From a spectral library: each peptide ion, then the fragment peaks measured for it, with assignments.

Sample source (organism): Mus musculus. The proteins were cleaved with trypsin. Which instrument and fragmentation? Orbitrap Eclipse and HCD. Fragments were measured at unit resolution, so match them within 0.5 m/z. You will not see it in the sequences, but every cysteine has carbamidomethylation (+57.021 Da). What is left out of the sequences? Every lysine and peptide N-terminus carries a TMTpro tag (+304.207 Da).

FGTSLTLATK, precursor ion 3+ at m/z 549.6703
451.47, int 1.00 (y1)
552.55, int 0.66 (y2)
697.57, int 0.59 (b4)
447.42, int 0.41 (b6-H2O 2+)
893.72, int 0.37
452.48, int 0.36
623.36, int 0.33 (y3)
510.58, int 0.26
894.74, int 0.26
745.50, int 0.23
532.35, int 0.22
418.31, int 0.22
775.46, int 0.21
388.30, int 0.20
538.43, int 0.20
456.30, int 0.19
610.19, int 0.19
614.37, int 0.18
566.78, int 0.17
390.46, int 0.17
679.33, int 0.17
305.06, int 0.17
616.29, int 0.16
981.69, int 0.15
746.99, int 0.15
605.59, int 0.14
943.99, int 0.14
230.25, int 0.14
518.63, int 0.13
522.48, int 0.13
517.29, int 0.13
340.17, int 0.12
689.49, int 0.12
419.37, int 0.12
803.58, int 0.12
747.50, int 0.12
714.67, int 0.12
610.81, int 0.12
331.24, int 0.12
477.09, int 0.12
504.33, int 0.12
387.45, int 0.12
911.82, int 0.11
579.18, int 0.11
303.26, int 0.11
479.32, int 0.11
434.31, int 0.11
231.16, int 0.11
450.37, int 0.11
212.22, int 0.11
536.12, int 0.11
567.39, int 0.11
441.04, int 0.11
633.23, int 0.11
663.58, int 0.10
647.34, int 0.10
404.25, int 0.10
624.38, int 0.10 (y3 isotope)
503.61, int 0.10
743.94, int 0.10
453.47, int 0.10
531.07, int 0.10
602.59, int 0.10
306.16, int 0.10
757.84, int 0.10
810.53, int 0.10 (b5)
233.18, int 0.09
284.10, int 0.09
590.22, int 0.09
793.08, int 0.09
715.65, int 0.09
732.37, int 0.09
553.61, int 0.09 (y2 isotope)
588.09, int 0.09
380.59, int 0.09
386.54, int 0.09
376.32, int 0.09
664.40, int 0.09
778.36, int 0.09
491.28, int 0.09
563.45, int 0.09
443.44, int 0.09
506.24, int 0.08
671.26, int 0.08
762.65, int 0.08
764.38, int 0.08
661.41, int 0.08
235.15, int 0.08
944.70, int 0.08
457.15, int 0.08
717.65, int 0.08
736.75, int 0.08 (y4)
344.22, int 0.08
307.95, int 0.08
508.47, int 0.08
518.01, int 0.08
564.42, int 0.08
282.96, int 0.08
416.50, int 0.08
475.43, int 0.08
Chance of being right: 99%

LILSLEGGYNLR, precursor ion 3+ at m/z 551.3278
679.56, int 1.00 (y6)
808.62, int 0.65 (y7)
713.72, int 0.52 (b4-H2O)
531.52, int 0.51 (b2)
731.73, int 0.49 (b4)
644.59, int 0.40 (b3)
418.42, int 0.36 (b1)
452.35, int 0.36
622.60, int 0.18 (y5)
416.78, int 0.15
402.36, int 0.15 (y3)
357.37, int 0.14
533.38, int 0.13
451.34, int 0.13
790.42, int 0.12
921.71, int 0.12 (y8)
366.36, int 0.10 (b4 2+)
1008.74, int 0.10 (y9)
523.43, int 0.10
565.60, int 0.09 (y4)
385.37, int 0.08 (y3-NH3)
844.77, int 0.08 (b5)
305.24, int 0.08
390.35, int 0.07
507.43, int 0.07
230.25, int 0.07
201.05, int 0.07
532.39, int 0.07 (b2 isotope)
420.38, int 0.06
436.32, int 0.06
233.33, int 0.06
243.20, int 0.06
503.35, int 0.06
530.51, int 0.06
564.51, int 0.06
403.05, int 0.06
419.60, int 0.06
388.40, int 0.06
424.27, int 0.05
288.25, int 0.05
215.10, int 0.05
826.63, int 0.05
403.95, int 0.05
399.95, int 0.05
304.12, int 0.05
404.61, int 0.05
487.92, int 0.05
361.29, int 0.04
505.34, int 0.04
413.41, int 0.04
438.18, int 0.04
450.32, int 0.04
358.17, int 0.04
791.58, int 0.04
645.80, int 0.04
322.17, int 0.04
501.94, int 0.04
712.52, int 0.04
616.53, int 0.04
515.34, int 0.04
378.40, int 0.03
421.09, int 0.03
462.02, int 0.03
229.26, int 0.03
419.11, int 0.03
651.39, int 0.03
598.44, int 0.03
662.28, int 0.03
226.13, int 0.03
487.23, int 0.03
401.57, int 0.03
617.60, int 0.03
296.23, int 0.03
312.01, int 0.03
763.34, int 0.03
278.20, int 0.03
389.27, int 0.03
501.29, int 0.03
459.34, int 0.03
300.27, int 0.03
306.25, int 0.03
464.21, int 0.03
710.61, int 0.03
387.35, int 0.03
605.72, int 0.03
433.22, int 0.03
455.69, int 0.03
717.60, int 0.03
409.30, int 0.03
231.47, int 0.03
228.22, int 0.03
356.32, int 0.03
618.43, int 0.03
737.53, int 0.03
548.39, int 0.03
261.12, int 0.03
489.33, int 0.03
810.07, int 0.03
516.14, int 0.03
276.97, int 0.02
Chance of being right: 99%

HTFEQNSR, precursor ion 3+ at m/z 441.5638
633.40, int 1.00 (y5)
207.67, int 0.99
221.78, int 0.66 (b1 2+)
322.95, int 0.62
504.44, int 0.61 (y4)
780.55, int 0.59 (y6)
272.18, int 0.53 (b2 2+)
249.20, int 0.52
409.92, int 0.47
263.17, int 0.46
414.30, int 0.39 (a1)
221.13, int 0.39
305.24, int 0.29
881.60, int 0.29 (y7)
258.07, int 0.26
615.48, int 0.21
487.38, int 0.21 (y4-NH3)
376.33, int 0.21 (y3)
250.22, int 0.20
331.69, int 0.18
435.46, int 0.18
543.42, int 0.17 (b2)
500.97, int 0.15
499.36, int 0.15
262.24, int 0.14 (y2)
582.26, int 0.13
359.29, int 0.13 (y3-NH3)
245.21, int 0.12 (y2-NH3)
401.43, int 0.12 (b4-H2O 2+)
616.44, int 0.12
525.34, int 0.12 (b2-H2O)
451.41, int 0.11
515.36, int 0.11 (a2)
662.95, int 0.11
634.60, int 0.10
429.85, int 0.10
230.29, int 0.10
336.86, int 0.09
486.35, int 0.09 (y4-H2O)
452.58, int 0.09
207.11, int 0.09
240.12, int 0.09
208.25, int 0.09
322.24, int 0.08
387.32, int 0.08
490.45, int 0.08
581.46, int 0.08
300.43, int 0.08
584.29, int 0.08
436.16, int 0.08
574.79, int 0.08
580.59, int 0.08
583.22, int 0.08
863.54, int 0.07
259.19, int 0.07
231.21, int 0.07
263.83, int 0.07
426.86, int 0.07
342.16, int 0.07
564.16, int 0.07
727.34, int 0.07
420.46, int 0.07
572.45, int 0.07
563.47, int 0.07
781.55, int 0.07 (y6 isotope)
248.21, int 0.07
882.38, int 0.07
474.33, int 0.07 (b5 2+)
598.30, int 0.06
360.14, int 0.06
432.43, int 0.06
377.41, int 0.06 (y3 isotope)
724.54, int 0.06
423.41, int 0.06
891.51, int 0.06
326.24, int 0.06
355.36, int 0.06
723.22, int 0.06
372.13, int 0.06
398.35, int 0.06
470.23, int 0.06
575.50, int 0.06
309.71, int 0.06
415.22, int 0.05
236.05, int 0.05
465.38, int 0.05
388.39, int 0.05
644.39, int 0.05
505.42, int 0.05 (y4 isotope)
253.09, int 0.05
419.24, int 0.05
313.29, int 0.05
433.20, int 0.05
222.35, int 0.05
232.21, int 0.05
314.24, int 0.05
277.08, int 0.05
227.17, int 0.05
330.07, int 0.05
271.49, int 0.05
Chance of being right: 99%

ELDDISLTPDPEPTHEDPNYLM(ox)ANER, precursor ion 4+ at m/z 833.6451
777.69, int 1.00 (b4)
965.73, int 0.54
959.67, int 0.41 (b6-H2O)
1059.76, int 0.39
933.41, int 0.33
1060.73, int 0.31
960.70, int 0.31 (b6-H2O isotope)
852.38, int 0.26 (y14 2+)
1124.69, int 0.24
480.49, int 0.23
778.75, int 0.22 (b4 isotope)
1123.71, int 0.21 (y9)
820.67, int 0.20
890.78, int 0.20 (b5)
978.67, int 0.17
1039.73, int 0.17
806.57, int 0.17
977.80, int 0.16 (b6)
662.36, int 0.15 (b3)
547.43, int 0.14 (b2)
213.08, int 0.14
227.10, int 0.13
489.25, int 0.13 (y4)
434.42, int 0.12 (b1)
1071.60, int 0.12
1174.71, int 0.11
1304.78, int 0.10
1090.77, int 0.10 (b7)
685.31, int 0.09
201.19, int 0.09
1061.59, int 0.08
636.54, int 0.08 (y5)
439.18, int 0.08
891.66, int 0.08 (b5 isotope)
1303.79, int 0.08
596.94, int 0.08
1175.66, int 0.08
580.82, int 0.08
580.25, int 0.07
875.75, int 0.07
934.74, int 0.07
562.46, int 0.07
819.92, int 0.07
298.18, int 0.07
961.75, int 0.07
691.22, int 0.07
471.34, int 0.07
807.52, int 0.06
755.29, int 0.06
1122.82, int 0.06
422.81, int 0.06
1368.87, int 0.06
1172.47, int 0.06
1018.90, int 0.06
1238.77, int 0.06 (y10)
714.58, int 0.05
435.36, int 0.05
1367.82, int 0.05 (y11)
934.16, int 0.05
913.69, int 0.05
979.39, int 0.05
1173.30, int 0.05
663.78, int 0.05
1121.95, int 0.05
1027.54, int 0.05
750.40, int 0.05
810.95, int 0.05
848.32, int 0.05
1019.71, int 0.05
661.36, int 0.05
382.25, int 0.05
637.56, int 0.05 (y5 isotope)
862.42, int 0.04
560.36, int 0.04
489.72, int 0.04
319.08, int 0.04
302.27, int 0.04
573.63, int 0.04
490.11, int 0.04
693.97, int 0.04
388.63, int 0.04
666.44, int 0.04
663.12, int 0.04
957.07, int 0.04
572.39, int 0.04
892.46, int 0.04
753.69, int 0.04
1126.06, int 0.04
813.48, int 0.04
465.61, int 0.04
687.25, int 0.04
692.32, int 0.04
595.99, int 0.04
990.56, int 0.04
1091.71, int 0.04 (b7 isotope)
640.13, int 0.04
812.53, int 0.04
825.71, int 0.04
308.12, int 0.04
747.60, int 0.04
Chance of being right: 99%

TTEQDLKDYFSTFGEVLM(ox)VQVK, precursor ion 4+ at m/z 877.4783
1187.04, int 1.00
451.53, int 0.77 (y1)
1236.51, int 0.63
550.48, int 0.52 (y2)
852.31, int 0.47 (b9 2+)
925.57, int 0.42 (b10 2+)
678.47, int 0.35 (y3)
568.73, int 0.33
1020.32, int 0.32
926.33, int 0.27
1010.88, int 0.26 (b12-H2O 2+)
1292.93, int 0.21
777.53, int 0.19 (y4)
969.81, int 0.18
778.41, int 0.17
771.46, int 0.16
712.82, int 0.15
617.85, int 0.15
1011.60, int 0.15
879.58, int 0.14 (b5)
770.55, int 0.14 (b8 2+)
858.43, int 0.13
762.11, int 0.12
679.55, int 0.12 (y3 isotope)
1093.52, int 0.12 (b13 2+)
661.34, int 0.12
680.77, int 0.12
838.65, int 0.12
776.87, int 0.11
713.53, int 0.11
489.10, int 0.10
331.15, int 0.10
853.16, int 0.10
924.61, int 0.09 (y5)
230.18, int 0.09
1015.84, int 0.09
969.10, int 0.09 (b11 2+)
789.23, int 0.09
928.46, int 0.09
594.66, int 0.09
647.66, int 0.09
452.40, int 0.09 (y1 isotope)
1278.37, int 0.08
360.26, int 0.08
334.20, int 0.08
913.30, int 0.08
551.33, int 0.08 (y2 isotope)
1213.23, int 0.08
1028.23, int 0.08
708.77, int 0.08
1293.74, int 0.08
973.75, int 0.08
247.09, int 0.08
723.13, int 0.07
1121.70, int 0.07 (b14 2+)
577.85, int 0.07
475.89, int 0.07
960.04, int 0.07
1079.68, int 0.07
537.09, int 0.07
1172.23, int 0.07
375.26, int 0.07
548.55, int 0.07
1051.82, int 0.07
1084.76, int 0.06
662.38, int 0.06
228.09, int 0.06
677.53, int 0.06
611.89, int 0.06
668.82, int 0.06
413.08, int 0.06
854.00, int 0.06
538.55, int 0.06
806.13, int 0.06
911.51, int 0.06
912.09, int 0.06
633.03, int 0.06
990.83, int 0.06
742.02, int 0.06
640.67, int 0.06
824.90, int 0.06
448.50, int 0.06
305.07, int 0.06
1227.48, int 0.06
1185.96, int 0.06
927.34, int 0.06
779.09, int 0.06
342.22, int 0.05
1128.86, int 0.05
1169.38, int 0.05
522.47, int 0.05
1013.96, int 0.05
546.01, int 0.05
1172.82, int 0.05
261.21, int 0.05
1038.01, int 0.05
788.80, int 0.05
578.40, int 0.05
997.61, int 0.05
389.35, int 0.05
Chance of being right: 99%